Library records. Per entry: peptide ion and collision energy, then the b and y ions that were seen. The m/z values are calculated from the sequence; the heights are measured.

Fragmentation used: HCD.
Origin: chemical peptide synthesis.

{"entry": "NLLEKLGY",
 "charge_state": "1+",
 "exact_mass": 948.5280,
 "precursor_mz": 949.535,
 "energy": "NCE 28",
 "ms2": [[182.081, 1, "y1"], [228.134, 28, "b2"], [341.218, 40, "b3"], [352.187, 2, "y3"], [470.261, 43, "b4"], [480.282, 38, "y4"], [598.356, 19, "b5"], [609.324, 19, "y5"], [711.440, 100, "b6"], [722.408, 10, "y6"], [835.492, 2, "y7"]]}

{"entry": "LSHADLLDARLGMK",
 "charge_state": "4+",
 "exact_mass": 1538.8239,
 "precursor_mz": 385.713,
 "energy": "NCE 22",
 "ms2": [[147.113, 20, "y1"], [201.123, 5, "b2"], [202.125, 2, "y5(3+)"], [262.627, 5, "b5(2+)"], [301.841, 4, "y8(3+)"], [319.169, 2, "b6(2+)"], [338.202, 75, "y6(2+)"], [395.716, 62, "y7(2+)"], [447.243, 7, "y12(3+)"], [452.258, 28, "y8(2+)"], [476.254, 100, "y13(3+)"], [508.800, 9, "y9(2+)"], [524.246, 17, "b5"], [566.313, 4, "y10(2+)"], [601.832, 16, "y11(2+)"], [603.336, 2, "b11(2+)"], [631.846, 5, "b12(2+)"], [637.330, 28, "b6"], [675.397, 2, "y6"], [790.424, 2, "y7"]]}

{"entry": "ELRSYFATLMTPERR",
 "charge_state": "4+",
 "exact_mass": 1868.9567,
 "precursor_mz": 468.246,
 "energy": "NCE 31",
 "ms2": [[166.114, 4, "y2(2+)"], [175.119, 14, "y1"], [279.161, 8, "y4(2+)"], [301.501, 1, "y7(3+)"], [325.169, 1, "b5(2+)"], [329.685, 9, "y5(2+)"], [331.220, 13, "y2"], [335.183, 1, "y8(3+)"], [395.205, 47, "y6(2+)"], [398.703, 1, "b6(2+)"], [399.235, 2, "b3"], [434.222, 2, "b7(2+)"], [451.747, 52, "y7(2+)"], [460.263, 1, "y3"], [462.240, 1, "y11(3+)"], [484.745, 1, "b8(2+)"], [486.267, 4, "b4"], [502.271, 100, "y8(2+)"], [537.790, 85, "y9(2+)"], [541.287, 2, "b9(2+)"], [543.284, 6, "y13(3+)"], [557.315, 8, "y4"], [580.979, 3, "y14(3+)"], [611.324, 14, "y10(2+)"], [649.330, 26, "b5"], [658.363, 3, "y5"], [789.404, 2, "y6"], [796.399, 13, "b6"], [867.436, 6, "b7"], [902.488, 1, "y7"], [968.484, 1, "b8"]]}

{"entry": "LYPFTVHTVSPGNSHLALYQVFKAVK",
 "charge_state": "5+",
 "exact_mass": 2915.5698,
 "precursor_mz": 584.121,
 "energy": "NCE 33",
 "ms2": [[147.113, 54, "y1"], [159.113, 5, "y3(2+)"], [223.160, 7, "y4(2+)"], [246.181, 23, "y2"], [277.155, 100, "b2"], [296.694, 12, "y5(2+)"], [317.218, 53, "y3"], [346.229, 8, "y6(2+)"], [410.258, 6, "y7(2+)"], [445.313, 34, "y4"], [472.950, 6, "y12(3+)"], [491.790, 13, "y8(2+)"], [501.961, 4, "y13(3+)"], [548.332, 9, "y9(2+)"], [591.333, 45, "y16(3+)"], [592.382, 84, "y5"], [607.981, 7, "b17(3+)"], [620.344, 24, "y17(3+)"], [640.392, 22, "y11(2+)"], [691.450, 63, "y6"], [708.922, 15, "y12(2+)"], [721.392, 5, "b6"], [732.736, 18, "y20(3+)"], [752.438, 9, "y13(2+)"], [799.441, 20, "y22(3+)"], [819.509, 32, "y7"], [837.970, 21, "y15(2+)"], [848.464, 14, "y23(3+)"], [886.496, 64, "y16(2+)"], [911.468, 19, "b17(2+)"], [930.012, 56, "y17(2+)"], [979.547, 15, "y18(2+)"], [982.572, 32, "y8"], [1030.070, 13, "y19(2+)"], [1095.656, 16, "y9"], [1098.600, 7, "y20(2+)"], [1166.693, 33, "y10"], [1279.777, 15, "y11"], [1416.836, 4, "y12"]]}

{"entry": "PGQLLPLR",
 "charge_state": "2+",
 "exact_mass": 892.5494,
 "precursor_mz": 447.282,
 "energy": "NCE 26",
 "ms2": [[155.081, 26, "b2"], [175.119, 11, "y1"], [249.674, 1, "y4(2+)"], [283.140, 78, "b3"], [288.203, 2, "y2"], [370.245, 8, "y6(2+)"], [385.256, 100, "y3"], [396.224, 38, "b4"], [398.756, 1, "y7(2+)"], [498.340, 74, "y4"], [509.308, 21, "b5"], [606.361, 1, "b6"], [611.424, 72, "y5"], [719.445, 2, "b7"], [739.482, 33, "y6"], [796.504, 81, "y7"]]}

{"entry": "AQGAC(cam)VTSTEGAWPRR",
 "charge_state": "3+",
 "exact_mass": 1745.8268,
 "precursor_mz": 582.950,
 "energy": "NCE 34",
 "ms2": [[175.119, 10, "y1"], [200.103, 16, "b2"], [214.640, 1, "y3(2+)"], [257.124, 12, "b3"], [328.162, 1, "b4"], [331.220, 1, "y2"], [371.709, 6, "y6(2+)"], [428.273, 4, "y3"], [436.230, 1, "y7(2+)"], [486.754, 2, "y8(2+)"], [488.192, 1, "b5"], [530.270, 8, "y9(2+)"], [580.794, 31, "y10(2+)"], [614.352, 1, "y4"], [630.328, 19, "y11(2+)"], [685.389, 1, "y5"], [710.344, 29, "y12(2+)"], [742.411, 4, "y6"], [745.862, 13, "y13(2+)"], [774.373, 100, "y14(2+)"], [838.402, 1, "y15(2+)"], [871.453, 1, "y7"], [972.501, 1, "y8"], [1059.533, 1, "y9"], [1160.581, 2, "y10"]]}

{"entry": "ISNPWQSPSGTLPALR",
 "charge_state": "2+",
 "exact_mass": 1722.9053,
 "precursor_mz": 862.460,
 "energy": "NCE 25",
 "ms2": [[175.119, 4, "y1"], [201.123, 1, "b2"], [288.203, 2, "y2"], [315.166, 4, "b3"], [359.240, 1, "y3"], [456.293, 26, "y4"], [499.785, 1, "y10(2+)"], [563.814, 1, "y11(2+)"], [569.377, 5, "y5"], [598.298, 6, "b5"], [656.854, 2, "y12(2+)"], [670.425, 1, "y6"], [705.380, 100, "y13(2+)"], [726.357, 15, "b6"], [727.446, 3, "y7"], [762.402, 27, "y14(2+)"], [805.918, 3, "y15(2+)"], [813.389, 12, "b7"], [814.478, 3, "y8"], [910.442, 1, "b8"], [911.531, 62, "y9"], [997.474, 1, "b9"], [998.563, 56, "y10"], [1054.495, 1, "b10"], [1126.621, 20, "y11"], [1155.543, 1, "b11"], [1268.627, 3, "b12"], [1312.701, 5, "y12"], [1365.680, 1, "b13"], [1409.754, 10, "y13"], [1436.717, 1, "b14"], [1523.797, 1, "y14"], [1549.801, 1, "b15"], [1610.828, 1, "y15"]]}

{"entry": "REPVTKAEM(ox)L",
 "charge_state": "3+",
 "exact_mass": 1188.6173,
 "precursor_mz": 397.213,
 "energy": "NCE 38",
 "ms2": [[132.102, 12, "y1"], [286.151, 100, "b2"], [383.204, 36, "b3"], [391.730, 8, "b7(2+)"], [456.251, 4, "b8(2+)"], [482.272, 25, "b4"], [583.320, 18, "b5"], [708.360, 3, "y6"], [711.415, 9, "b6"]]}

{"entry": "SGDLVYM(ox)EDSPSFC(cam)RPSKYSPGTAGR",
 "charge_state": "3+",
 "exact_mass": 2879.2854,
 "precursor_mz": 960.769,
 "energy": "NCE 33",
 "ms2": [[145.061, 5, "b2"], [175.119, 6, "y1"], [260.088, 79, "b3"], [303.178, 3, "y3"], [373.172, 35, "b4"], [472.240, 10, "b5"], [558.299, 7, "y6"], [635.304, 2, "b6"], [638.841, 4, "y12(2+)"], [645.331, 6, "y7"], [718.857, 5, "y13(2+)"], [782.339, 3, "b7"], [792.391, 4, "y14(2+)"], [808.395, 4, "y8"], [835.907, 3, "y15(2+)"], [884.433, 42, "y16(2+)"], [927.949, 100, "y17(2+)"], [985.463, 31, "y18(2+)"], [1049.984, 41, "y19(2+)"], [1120.575, 10, "y11"], [1123.502, 24, "y20(2+)"], [1205.034, 48, "y21(2+)"], [1210.530, 5, "b21(2+)"], [1254.568, 10, "y22(2+)"]]}

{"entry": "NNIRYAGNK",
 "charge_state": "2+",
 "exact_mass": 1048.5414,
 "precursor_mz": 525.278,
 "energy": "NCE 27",
 "ms2": [[147.113, 93, "y1"], [229.093, 46, "b2"], [261.156, 20, "y2"], [318.177, 27, "y3"], [468.257, 24, "y8(2+)"], [498.278, 11, "b4"], [708.379, 25, "y6"], [732.379, 41, "b6"], [789.400, 35, "b7"], [821.463, 29, "y7"], [903.443, 100, "b8"]]}

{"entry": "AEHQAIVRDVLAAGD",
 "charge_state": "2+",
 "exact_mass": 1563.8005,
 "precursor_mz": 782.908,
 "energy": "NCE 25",
 "ms2": [[191.066, 7, "y2"], [333.140, 12, "y4"], [338.146, 13, "b3"], [446.225, 10, "y5"], [466.204, 7, "b4"], [510.765, 8, "b9(2+)"], [537.242, 15, "b5"], [560.299, 29, "b10(2+)"], [616.841, 56, "b11(2+)"], [650.326, 9, "b6"], [652.359, 100, "b12(2+)"], [682.868, 43, "y13(2+)"], [687.878, 73, "b13(2+)"], [716.389, 40, "b14(2+)"], [915.489, 16, "y9"], [1028.573, 13, "y10"], [1099.611, 13, "y11"], [1119.591, 11, "b10"], [1227.669, 10, "y12"], [1232.675, 20, "b11"], [1303.712, 8, "b12"]]}

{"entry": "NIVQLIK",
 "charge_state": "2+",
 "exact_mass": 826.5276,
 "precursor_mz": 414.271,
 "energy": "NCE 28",
 "ms2": [[147.113, 10, "y1"], [228.134, 24, "b2"], [260.197, 8, "y2"], [300.708, 2, "y5(2+)"], [327.203, 2, "b3"], [357.250, 2, "y6(2+)"], [373.281, 10, "y3"], [501.340, 18, "y4"], [568.345, 1, "b5"], [600.408, 100, "y5"], [713.492, 3, "y6"]]}

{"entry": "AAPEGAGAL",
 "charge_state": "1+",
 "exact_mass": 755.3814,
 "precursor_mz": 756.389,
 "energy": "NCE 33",
 "ms2": [[132.102, 5, "y1"], [143.081, 3, "b2"], [203.139, 6, "y2"], [240.134, 4, "b3"], [260.160, 5, "y3"], [331.198, 2, "y4"], [388.219, 14, "y5"], [426.198, 16, "b5"], [497.235, 11, "b6"], [517.262, 5, "y6"], [554.257, 16, "b7"], [614.314, 100, "y7"], [625.294, 6, "b8"], [685.352, 3, "y8"]]}